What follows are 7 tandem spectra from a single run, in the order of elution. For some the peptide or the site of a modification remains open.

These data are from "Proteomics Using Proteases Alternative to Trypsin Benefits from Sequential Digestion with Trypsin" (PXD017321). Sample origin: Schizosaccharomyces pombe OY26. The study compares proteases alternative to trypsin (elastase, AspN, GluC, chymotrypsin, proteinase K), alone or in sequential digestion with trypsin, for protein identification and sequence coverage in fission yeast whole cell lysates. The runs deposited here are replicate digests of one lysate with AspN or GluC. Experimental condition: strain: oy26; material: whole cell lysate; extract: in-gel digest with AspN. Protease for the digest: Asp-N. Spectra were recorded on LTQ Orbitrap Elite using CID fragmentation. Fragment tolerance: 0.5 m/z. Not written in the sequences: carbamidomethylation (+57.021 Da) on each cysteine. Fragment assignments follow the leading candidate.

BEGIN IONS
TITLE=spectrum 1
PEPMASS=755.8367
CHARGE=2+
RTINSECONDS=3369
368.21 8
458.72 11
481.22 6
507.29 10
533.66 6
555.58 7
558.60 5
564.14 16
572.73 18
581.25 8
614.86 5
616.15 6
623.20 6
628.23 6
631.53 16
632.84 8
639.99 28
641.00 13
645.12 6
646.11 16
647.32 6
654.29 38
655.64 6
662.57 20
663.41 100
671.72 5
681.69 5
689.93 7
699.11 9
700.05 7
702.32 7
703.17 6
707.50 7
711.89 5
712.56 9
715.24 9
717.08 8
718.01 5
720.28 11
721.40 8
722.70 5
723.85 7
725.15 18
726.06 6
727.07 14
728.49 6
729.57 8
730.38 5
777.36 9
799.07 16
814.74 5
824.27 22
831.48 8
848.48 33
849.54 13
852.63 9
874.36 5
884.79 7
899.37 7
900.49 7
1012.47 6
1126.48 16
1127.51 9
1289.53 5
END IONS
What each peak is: none
ID: unknown

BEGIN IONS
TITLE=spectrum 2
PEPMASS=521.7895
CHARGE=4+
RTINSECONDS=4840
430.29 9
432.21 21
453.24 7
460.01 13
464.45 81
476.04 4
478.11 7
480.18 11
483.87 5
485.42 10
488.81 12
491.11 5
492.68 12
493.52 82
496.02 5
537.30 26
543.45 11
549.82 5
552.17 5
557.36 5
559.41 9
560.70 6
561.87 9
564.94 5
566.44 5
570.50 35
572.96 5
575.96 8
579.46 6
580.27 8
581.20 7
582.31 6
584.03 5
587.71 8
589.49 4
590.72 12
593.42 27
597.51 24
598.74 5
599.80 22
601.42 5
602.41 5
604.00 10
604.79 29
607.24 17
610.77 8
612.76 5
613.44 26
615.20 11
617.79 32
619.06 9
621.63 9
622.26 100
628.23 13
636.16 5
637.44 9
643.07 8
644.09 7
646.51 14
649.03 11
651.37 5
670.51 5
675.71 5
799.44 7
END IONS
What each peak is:
430.29: y4
543.45: y5
622.26: y10++
ID: DDEVLRLREQMRLAALR, probability 0.65

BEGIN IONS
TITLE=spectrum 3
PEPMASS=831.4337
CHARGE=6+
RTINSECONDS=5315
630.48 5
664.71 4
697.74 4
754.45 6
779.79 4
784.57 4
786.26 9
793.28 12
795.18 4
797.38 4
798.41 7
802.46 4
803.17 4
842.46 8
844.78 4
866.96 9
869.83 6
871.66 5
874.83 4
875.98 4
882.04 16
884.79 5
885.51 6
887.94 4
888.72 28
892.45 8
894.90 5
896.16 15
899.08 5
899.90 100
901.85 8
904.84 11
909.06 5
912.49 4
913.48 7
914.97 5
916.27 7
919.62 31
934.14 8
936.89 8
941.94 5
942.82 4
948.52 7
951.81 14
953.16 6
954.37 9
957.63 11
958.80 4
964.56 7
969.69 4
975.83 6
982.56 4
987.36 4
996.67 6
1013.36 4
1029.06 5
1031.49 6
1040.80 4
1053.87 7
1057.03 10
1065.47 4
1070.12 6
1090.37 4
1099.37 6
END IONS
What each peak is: none
ID: unassigned

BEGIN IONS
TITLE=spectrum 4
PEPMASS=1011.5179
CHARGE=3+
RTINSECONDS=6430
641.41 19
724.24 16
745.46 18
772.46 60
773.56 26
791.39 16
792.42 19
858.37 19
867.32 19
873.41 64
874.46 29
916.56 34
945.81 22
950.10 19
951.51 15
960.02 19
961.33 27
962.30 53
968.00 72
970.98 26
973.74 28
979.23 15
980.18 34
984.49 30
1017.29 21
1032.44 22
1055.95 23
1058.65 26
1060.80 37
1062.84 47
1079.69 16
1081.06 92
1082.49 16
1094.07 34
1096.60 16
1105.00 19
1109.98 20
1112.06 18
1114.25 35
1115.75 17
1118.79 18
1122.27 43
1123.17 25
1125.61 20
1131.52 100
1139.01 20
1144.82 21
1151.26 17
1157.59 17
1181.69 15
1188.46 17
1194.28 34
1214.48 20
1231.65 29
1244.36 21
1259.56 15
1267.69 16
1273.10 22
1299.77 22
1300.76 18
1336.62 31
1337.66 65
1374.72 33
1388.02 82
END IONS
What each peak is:
772.46: y7
773.56: y7 iso1
867.32: b17++
873.41: y8
874.46: y8 iso1
916.56: y26+++
960.02: b19++
968.00: b28+++
984.49: y9-NH3 or a10
1096.60: y10-H2O or b11-NH3
1131.52: b22++
1214.48: b12
1244.36: b24++
1299.77: y12
1300.76: y12 iso1
1336.62: b26++
ID: DGIPEGSRLSTTFTSLAGQLQTPEGKTQL, probability 0.90
Error: -4.7 ppm

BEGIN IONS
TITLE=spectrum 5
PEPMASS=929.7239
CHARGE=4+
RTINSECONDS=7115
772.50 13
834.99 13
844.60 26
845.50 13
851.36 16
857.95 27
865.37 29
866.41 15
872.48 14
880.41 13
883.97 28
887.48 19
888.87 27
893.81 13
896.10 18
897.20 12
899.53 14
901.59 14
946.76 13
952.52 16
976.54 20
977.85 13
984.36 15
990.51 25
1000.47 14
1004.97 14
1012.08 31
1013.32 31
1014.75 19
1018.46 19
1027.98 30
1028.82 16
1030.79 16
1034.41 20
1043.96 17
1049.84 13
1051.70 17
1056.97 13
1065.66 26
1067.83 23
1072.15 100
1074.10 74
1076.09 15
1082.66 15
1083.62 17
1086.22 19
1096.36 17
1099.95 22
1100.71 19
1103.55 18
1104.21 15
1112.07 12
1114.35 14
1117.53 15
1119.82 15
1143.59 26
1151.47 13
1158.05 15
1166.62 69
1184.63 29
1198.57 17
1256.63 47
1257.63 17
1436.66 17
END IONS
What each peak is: none
ID: unknown

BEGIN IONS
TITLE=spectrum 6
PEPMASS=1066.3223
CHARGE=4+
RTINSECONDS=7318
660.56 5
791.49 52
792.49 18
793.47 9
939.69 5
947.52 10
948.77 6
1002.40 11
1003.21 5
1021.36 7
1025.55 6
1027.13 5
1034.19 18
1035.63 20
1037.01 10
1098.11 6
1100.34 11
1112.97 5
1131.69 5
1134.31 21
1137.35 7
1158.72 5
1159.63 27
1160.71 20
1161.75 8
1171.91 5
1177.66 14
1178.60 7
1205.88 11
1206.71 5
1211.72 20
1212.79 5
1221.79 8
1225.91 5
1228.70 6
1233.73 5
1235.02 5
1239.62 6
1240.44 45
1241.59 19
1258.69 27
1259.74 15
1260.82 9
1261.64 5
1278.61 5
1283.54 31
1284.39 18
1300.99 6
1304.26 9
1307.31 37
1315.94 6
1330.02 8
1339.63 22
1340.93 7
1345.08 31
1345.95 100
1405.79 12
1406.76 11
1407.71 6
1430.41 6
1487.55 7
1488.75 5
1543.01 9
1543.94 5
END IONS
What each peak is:
791.49: y6
792.49: y6 iso1
1002.40: b27+++
1098.11: b20++
1100.34: y29+++
1159.63: y10
1160.71: y10 iso1
1177.66: y31+++
1239.62: b23++
1258.69: y11
1259.74: y11 iso1
1283.54: y22++
1345.08: y36+++
1405.79: y12
1406.76: y12 iso1
1543.01: y13
1543.94: y13 iso1
ID: TKDAESTMTVGTYLAQRLVEIGIKNHFVVPGDYNLRLL, probability 0.90
Error: +0.7 ppm

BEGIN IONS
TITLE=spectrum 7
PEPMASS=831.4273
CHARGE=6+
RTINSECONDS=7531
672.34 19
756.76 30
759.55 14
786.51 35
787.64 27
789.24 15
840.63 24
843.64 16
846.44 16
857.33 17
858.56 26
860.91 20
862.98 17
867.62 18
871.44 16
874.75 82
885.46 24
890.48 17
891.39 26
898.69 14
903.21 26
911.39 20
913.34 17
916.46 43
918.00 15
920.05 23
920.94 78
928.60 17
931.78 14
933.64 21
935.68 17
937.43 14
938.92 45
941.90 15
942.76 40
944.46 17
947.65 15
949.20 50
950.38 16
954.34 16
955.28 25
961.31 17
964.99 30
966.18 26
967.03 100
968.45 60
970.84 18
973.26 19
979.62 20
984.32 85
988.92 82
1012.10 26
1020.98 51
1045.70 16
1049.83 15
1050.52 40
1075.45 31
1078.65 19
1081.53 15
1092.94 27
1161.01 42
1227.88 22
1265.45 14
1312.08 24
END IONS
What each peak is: none
ID: unidentified